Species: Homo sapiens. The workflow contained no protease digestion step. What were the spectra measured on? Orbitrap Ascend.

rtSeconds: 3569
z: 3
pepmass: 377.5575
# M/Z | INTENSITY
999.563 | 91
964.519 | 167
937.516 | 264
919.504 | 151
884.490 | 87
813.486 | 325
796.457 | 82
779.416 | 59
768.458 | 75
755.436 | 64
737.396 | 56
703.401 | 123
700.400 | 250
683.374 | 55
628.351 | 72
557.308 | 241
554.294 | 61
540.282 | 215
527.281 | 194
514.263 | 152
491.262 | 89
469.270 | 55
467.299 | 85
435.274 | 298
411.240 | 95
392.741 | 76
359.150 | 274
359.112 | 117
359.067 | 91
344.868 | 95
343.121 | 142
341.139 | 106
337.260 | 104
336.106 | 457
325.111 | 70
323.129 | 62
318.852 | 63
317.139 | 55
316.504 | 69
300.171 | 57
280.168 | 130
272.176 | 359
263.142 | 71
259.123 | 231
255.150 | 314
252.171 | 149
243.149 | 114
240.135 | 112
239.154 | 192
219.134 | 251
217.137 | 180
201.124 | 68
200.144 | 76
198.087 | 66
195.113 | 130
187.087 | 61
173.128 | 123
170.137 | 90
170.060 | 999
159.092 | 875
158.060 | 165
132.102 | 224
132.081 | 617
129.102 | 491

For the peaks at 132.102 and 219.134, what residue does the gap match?
The distance between the peaks is 87.032, which fits the residue mass of serine (S), 87.032.

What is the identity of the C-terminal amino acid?
It is leucine or isoleucine (L/I).

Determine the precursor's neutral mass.
1129.651 Da. Working: subtract the proton mass 1.00728 from the m/z, then multiply by 3.

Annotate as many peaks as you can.
132.102 y1 +L, 219.134 y2 +S, 703.401 y6, 300.171 b2 +WL, 557.308 b4 +KE, 392.741 b6++ +KV, 999.563 b8 +QS, 201.124 y2-H2O, 813.486 y7-H2O, 411.240 b3-NH3, 540.282 b4-NH3, 272.176 a2, 159.092 imm(W)

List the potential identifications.
1. WLKEKVQSL	99%